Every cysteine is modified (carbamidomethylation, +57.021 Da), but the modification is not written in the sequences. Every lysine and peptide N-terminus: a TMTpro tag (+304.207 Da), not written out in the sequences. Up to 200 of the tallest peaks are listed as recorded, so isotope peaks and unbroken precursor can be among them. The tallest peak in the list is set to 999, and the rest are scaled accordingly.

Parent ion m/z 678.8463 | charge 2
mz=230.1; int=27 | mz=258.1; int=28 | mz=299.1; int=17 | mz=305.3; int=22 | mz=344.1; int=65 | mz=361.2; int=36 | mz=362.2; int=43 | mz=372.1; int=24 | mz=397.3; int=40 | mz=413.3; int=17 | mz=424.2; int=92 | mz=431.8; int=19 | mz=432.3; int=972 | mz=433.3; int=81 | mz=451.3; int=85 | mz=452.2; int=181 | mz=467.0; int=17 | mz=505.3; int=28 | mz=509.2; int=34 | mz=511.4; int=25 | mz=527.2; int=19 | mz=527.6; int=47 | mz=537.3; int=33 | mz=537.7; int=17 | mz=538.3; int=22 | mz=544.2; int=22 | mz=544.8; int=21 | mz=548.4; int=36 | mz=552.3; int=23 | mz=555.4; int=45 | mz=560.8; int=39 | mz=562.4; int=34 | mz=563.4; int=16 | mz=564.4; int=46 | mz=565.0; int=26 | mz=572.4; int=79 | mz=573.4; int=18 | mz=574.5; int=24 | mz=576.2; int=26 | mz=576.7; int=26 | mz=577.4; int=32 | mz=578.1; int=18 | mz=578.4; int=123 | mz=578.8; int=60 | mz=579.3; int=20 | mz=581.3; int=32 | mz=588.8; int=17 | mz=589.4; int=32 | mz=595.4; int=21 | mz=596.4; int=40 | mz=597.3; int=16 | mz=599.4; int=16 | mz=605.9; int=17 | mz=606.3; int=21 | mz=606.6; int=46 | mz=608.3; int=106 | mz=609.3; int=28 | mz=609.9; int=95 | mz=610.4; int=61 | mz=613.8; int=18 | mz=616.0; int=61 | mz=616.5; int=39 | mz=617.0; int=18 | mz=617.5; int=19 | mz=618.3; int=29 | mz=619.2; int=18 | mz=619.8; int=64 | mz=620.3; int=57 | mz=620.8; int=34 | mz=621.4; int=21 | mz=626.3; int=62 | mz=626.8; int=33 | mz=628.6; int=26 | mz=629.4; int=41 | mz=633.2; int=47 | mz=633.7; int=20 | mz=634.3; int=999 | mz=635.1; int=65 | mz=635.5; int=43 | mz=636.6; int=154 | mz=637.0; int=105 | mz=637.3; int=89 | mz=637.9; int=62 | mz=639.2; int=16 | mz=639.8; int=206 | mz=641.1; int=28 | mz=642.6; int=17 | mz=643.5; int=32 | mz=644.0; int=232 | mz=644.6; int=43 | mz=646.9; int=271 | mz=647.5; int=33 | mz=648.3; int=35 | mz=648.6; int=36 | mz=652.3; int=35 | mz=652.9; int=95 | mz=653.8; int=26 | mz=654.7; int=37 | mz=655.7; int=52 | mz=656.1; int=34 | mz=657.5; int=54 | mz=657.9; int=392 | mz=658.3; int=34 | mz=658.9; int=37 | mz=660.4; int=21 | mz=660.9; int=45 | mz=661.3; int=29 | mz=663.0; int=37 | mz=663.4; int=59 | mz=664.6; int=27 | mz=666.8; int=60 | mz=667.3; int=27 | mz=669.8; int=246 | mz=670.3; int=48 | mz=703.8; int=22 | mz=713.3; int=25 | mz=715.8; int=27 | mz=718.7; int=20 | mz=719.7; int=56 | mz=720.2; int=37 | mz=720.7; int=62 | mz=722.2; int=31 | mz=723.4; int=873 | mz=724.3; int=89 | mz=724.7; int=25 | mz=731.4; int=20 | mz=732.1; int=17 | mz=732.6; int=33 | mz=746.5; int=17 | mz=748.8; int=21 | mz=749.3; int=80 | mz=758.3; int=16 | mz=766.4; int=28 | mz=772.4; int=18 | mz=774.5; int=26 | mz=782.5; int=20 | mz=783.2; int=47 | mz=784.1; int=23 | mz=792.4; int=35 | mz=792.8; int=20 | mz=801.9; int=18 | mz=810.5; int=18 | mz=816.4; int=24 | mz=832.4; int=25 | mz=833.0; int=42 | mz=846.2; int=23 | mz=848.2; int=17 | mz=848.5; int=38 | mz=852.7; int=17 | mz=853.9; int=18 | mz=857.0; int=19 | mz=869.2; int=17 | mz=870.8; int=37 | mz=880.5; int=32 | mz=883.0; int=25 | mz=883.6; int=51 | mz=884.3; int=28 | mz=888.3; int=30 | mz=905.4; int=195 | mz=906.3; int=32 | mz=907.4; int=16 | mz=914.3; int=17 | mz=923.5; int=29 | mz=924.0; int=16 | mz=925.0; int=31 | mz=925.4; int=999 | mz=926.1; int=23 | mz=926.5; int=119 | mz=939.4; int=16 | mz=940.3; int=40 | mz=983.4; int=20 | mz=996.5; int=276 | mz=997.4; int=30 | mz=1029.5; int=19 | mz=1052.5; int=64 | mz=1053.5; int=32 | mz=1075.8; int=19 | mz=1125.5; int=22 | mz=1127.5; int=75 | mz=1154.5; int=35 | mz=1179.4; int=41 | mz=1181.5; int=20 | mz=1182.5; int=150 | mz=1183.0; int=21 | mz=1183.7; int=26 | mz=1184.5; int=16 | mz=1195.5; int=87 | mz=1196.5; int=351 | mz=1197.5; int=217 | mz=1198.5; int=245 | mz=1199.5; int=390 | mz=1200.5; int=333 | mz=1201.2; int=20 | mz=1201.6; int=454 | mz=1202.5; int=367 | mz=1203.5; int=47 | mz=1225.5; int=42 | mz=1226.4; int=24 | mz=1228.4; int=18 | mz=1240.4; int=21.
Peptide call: FGVDSDAWR
Probability: 0.99
Close rivals: none in contention
Mods: only the fixed ones; Chemical formula: C55[13C]7H90N14[15N]2O18; Mass error: -1.0 ppm; Intensity explained: 38%; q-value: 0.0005; Order taken from the database: S5-D6
Identified fragments:
  925.4 b6
  634.3 y5
  432.3 y3
  723.4 b4
  996.5 b7
  669.8 parent-H2O(2+)
  905.4 y8
  452.2 b1
  1182.5 b8
  608.3 b3
  424.2 a1
  724.3 b4 isotope
  433.3 y3 isotope
  749.3 y6
  635.1 y5 isotope
  344.1 y2-NH3
  361.2 y2
  792.4 b5-H2O
  509.2 b2
  906.3 y8 isotope
  888.3 y8-NH3
  997.4 b7 isotope
  609.3 b3 isotope

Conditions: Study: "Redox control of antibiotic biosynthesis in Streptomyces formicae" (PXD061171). Sample: Streptomyces formicae. Sample conditions: material: whole-cell biomass; medium: SFM agar; time: 5 days growth. The sample was digested using trypsin. For these measurements the instrument was Orbitrap Eclipse and fragmentation was done by CID. Fragment m/z values are accurate only to about 0.5.